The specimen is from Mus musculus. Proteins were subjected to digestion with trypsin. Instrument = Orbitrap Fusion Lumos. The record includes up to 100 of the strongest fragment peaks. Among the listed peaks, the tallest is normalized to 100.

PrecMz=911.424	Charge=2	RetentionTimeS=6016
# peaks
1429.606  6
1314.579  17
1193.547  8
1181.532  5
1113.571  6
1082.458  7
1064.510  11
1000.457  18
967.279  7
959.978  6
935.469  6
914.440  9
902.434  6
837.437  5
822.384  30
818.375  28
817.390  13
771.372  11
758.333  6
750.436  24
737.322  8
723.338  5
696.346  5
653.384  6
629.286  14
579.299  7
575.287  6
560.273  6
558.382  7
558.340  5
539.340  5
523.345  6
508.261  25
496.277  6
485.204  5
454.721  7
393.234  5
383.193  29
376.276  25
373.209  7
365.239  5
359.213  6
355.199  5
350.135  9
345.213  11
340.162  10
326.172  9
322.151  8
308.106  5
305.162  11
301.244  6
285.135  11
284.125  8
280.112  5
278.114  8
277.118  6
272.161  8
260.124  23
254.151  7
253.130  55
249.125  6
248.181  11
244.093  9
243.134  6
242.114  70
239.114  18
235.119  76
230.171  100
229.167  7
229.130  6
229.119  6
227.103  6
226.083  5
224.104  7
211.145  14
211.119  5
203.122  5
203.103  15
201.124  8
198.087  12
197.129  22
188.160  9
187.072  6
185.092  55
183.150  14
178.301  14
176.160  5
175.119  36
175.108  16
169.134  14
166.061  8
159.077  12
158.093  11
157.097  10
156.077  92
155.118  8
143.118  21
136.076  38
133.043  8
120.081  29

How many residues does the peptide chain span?
12 residues long.

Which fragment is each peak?
175.12: y1; 629.29: y4; 758.33: y5; 1000.46: y7; 1314.58: y10; 1429.61: y11; 393.23: b1; 508.26: b2; 579.30: b3; 822.38: b5; 935.47: b6; 1064.51: b7; 1193.55: b8; 158.09: y1-17; 305.16: y2-17; 365.24: a1; 120.08: imm(F); 133.04: imm(C(cam)); 136.08: imm(Y); 230.17: tag ion

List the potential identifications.
(tmt)-YDAQDLEEFC(cam)FR
Estimated confidence: high, 99%

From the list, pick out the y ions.
y1, y4, y5, y7, y10 and y11.

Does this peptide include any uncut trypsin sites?
There are none.

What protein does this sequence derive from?
RCC1 and BTB domain-containing protein 2 (Rcbtb2, Q99LJ7), residues 502 to 513.

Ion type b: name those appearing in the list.
b1, b2, b3, b5, b6, b7 and b8.